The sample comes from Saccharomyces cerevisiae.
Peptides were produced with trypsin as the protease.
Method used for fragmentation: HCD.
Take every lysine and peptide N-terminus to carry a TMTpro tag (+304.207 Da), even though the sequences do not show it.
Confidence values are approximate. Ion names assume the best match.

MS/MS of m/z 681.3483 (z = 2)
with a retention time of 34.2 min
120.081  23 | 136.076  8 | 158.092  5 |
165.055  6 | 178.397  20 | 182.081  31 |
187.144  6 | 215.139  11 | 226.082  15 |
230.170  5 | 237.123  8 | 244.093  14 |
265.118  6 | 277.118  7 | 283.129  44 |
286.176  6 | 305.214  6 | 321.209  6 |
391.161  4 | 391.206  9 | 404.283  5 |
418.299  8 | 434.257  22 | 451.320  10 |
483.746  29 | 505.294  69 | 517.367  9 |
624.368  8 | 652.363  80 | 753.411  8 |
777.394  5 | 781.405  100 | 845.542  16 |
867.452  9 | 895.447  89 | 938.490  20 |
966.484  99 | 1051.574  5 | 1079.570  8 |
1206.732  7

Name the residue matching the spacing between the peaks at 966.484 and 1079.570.
The gap equals 113.086 and corresponds to leucine or isoleucine (L/I), which has a residue mass of 113.084.

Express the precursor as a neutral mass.
Applying (m/z − 1.00728) × 2 yields 1360.682 Da.

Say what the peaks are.
imm(F) (120.081) | imm(Y) (136.076) | y1 (182.081) | IT-CO internal (187.144) | IT internal (215.139) | EN-H2O internal (226.082) | EN internal (244.093) | y2-H2O (265.118) | FE internal (277.118) | y2 (283.129) | AIT internal (286.176) | intact tag (305.214) | FEN internal (391.161) | b1 (434.257) | b2 (505.294) | a3 (624.368) | b3 (652.363) | a4 (753.411) | b4 (781.405) | a5 (867.452) | b5 (895.447) | a6 (938.490) | b6 (966.484) | a7 (1051.574) | b7 (1079.570)

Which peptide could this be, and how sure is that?
EAFENAITY, secure

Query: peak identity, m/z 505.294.
Ion b2 is the peak at m/z 505.294: the first 2 residues (EA), charge 1+.

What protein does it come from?
Dihydroxy-acid dehydratase, mitochondrial (ILV3, P39522), residues 282 to 290.